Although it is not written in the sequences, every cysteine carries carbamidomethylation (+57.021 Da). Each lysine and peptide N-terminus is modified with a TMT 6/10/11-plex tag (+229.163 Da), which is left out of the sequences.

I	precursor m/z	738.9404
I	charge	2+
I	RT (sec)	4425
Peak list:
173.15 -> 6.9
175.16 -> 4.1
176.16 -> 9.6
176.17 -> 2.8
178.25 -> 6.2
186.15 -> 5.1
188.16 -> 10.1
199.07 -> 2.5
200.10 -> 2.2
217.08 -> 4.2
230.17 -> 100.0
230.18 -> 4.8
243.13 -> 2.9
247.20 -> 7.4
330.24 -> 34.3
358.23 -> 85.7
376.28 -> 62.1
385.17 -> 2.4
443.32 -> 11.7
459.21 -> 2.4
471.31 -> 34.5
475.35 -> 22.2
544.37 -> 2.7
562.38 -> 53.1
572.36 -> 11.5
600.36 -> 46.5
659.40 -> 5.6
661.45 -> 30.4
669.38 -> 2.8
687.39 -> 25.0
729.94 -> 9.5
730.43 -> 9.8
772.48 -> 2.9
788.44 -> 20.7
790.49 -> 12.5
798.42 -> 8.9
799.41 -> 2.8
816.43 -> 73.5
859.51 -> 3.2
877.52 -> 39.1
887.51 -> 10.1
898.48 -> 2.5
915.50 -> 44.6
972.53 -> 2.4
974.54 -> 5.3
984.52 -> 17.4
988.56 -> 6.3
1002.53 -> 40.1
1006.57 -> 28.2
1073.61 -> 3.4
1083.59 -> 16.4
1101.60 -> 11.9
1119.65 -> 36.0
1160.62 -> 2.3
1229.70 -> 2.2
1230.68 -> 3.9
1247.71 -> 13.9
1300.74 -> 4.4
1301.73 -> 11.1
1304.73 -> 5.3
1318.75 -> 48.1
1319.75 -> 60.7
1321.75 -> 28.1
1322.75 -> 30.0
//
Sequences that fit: {"QLESEVSVK": 0.99}
PTMs: only the fixed ones
Molecular formula: C59[13C]8H115N13[15N]2O21
Calculated monoisotopic mass: 1475.8601 Da
Mass error: +4.2 ppm
Matched intensity: 78%
Backbone bonds with an ion: 8 of 8
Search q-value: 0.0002
Protein: Methyltransferase type 12 (Dhaf_4464, B8FVR5)
Protein positions: 461-469
Order not fixed by the main ion series: none
What each peak is: y1+ 376.28 | y2+ 475.35 | y3+ 562.38 | y4+ 661.45 | y5+ 790.49 | y6+ 877.52 | y7+ 1006.57 | y8+ 1119.65 | b1+ 358.23 | b2+ 471.31 | b3+ 600.36 | b4+ 687.39 | b5+ 816.43 | b6+ 915.50 | b7+ 1002.53 | b8+ 1101.60 | y3-H2O+ 544.37 | y5-H2O+ 772.48 | y6-H2O+ 859.51 | y7-H2O+ 988.56 | b4-H2O+ 669.38 | b5-H2O+ 798.42 | b5-NH3+ 799.41 | b6-NH3+ 898.48 | b7-H2O+ 984.52 | b8-H2O+ 1083.59 | a1+ 330.24 | a2+ 443.32 | a3+ 572.36 | a4+ 659.40 | a5+ 788.44 | a6+ 887.51 | a7+ 974.54 | a8+ 1073.61 | precursor-H2O++ 729.94 | precursor-NH3++ 730.43 | int(ES-H2O) 199.07 | int(ES) 217.08 | int(LE) 243.13 | int(LESE) 459.21 | tag ion 230.17

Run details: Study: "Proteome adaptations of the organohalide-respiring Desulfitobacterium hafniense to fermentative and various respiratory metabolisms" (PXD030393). The sample was sourced from Desulfitobacterium hafniense DCB-2. Sample details: strain: DCB-2; material: cells; extract: OFF-Gel peptide fraction; fraction: 02. Proteolysis was carried out with trypsin. Spectra were acquired by HCD fragmentation; the instrument was Orbitrap Fusion Lumos.